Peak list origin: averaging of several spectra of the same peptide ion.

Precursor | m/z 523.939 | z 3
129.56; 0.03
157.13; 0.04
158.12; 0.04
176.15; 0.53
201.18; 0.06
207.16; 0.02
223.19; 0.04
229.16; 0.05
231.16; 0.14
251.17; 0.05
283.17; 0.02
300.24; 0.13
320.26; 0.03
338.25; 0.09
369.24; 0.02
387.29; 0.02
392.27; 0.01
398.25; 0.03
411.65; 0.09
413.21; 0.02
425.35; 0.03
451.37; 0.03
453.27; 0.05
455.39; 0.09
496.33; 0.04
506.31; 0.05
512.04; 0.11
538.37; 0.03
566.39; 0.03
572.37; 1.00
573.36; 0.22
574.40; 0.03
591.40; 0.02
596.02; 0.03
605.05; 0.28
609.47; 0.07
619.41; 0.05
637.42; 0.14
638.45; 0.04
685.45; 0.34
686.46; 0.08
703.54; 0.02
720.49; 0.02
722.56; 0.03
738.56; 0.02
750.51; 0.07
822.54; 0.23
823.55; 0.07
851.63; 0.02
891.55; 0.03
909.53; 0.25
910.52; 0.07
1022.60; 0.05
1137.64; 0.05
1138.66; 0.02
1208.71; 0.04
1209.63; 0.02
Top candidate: FTLADLSHLPNADR
Confidence: very high, 99%
Alternative assignments: nothing close
Modified residues: none; Molecular formula: C69H108N20O22; Calculated monoisotopic mass: 1568.7947 Da; Matched intensity: 62%
Matched peaks:
| m/z | ion |
|---|---|
| 157.13 | y1-18 |
| 158.12 | y1-17 |
| 231.16 | b2-18 |
| 411.65 | y7(2+) |
| 455.39 | y8(2+) |
| 512.04 | y9(2+) |
| 572.37 | y5 |
| 573.36 | y5 13C |
| 605.05 | y11(2+) |
| 685.45 | y6 |
| 686.46 | y6 13C |
| 822.54 | y7 |
| 823.55 | y7 13C |
| 891.55 | y8-18 |
| 909.53 | y8 |
| 910.52 | y8 13C |
| 1022.60 | y9 |
| 1137.64 | y10 |
| 1138.66 | y10 13C |
| 1208.71 | y11 |

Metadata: Material from Zea mays was analysed. Peptides were fragmented with HCD. Fragment tolerance: 0.5 m/z.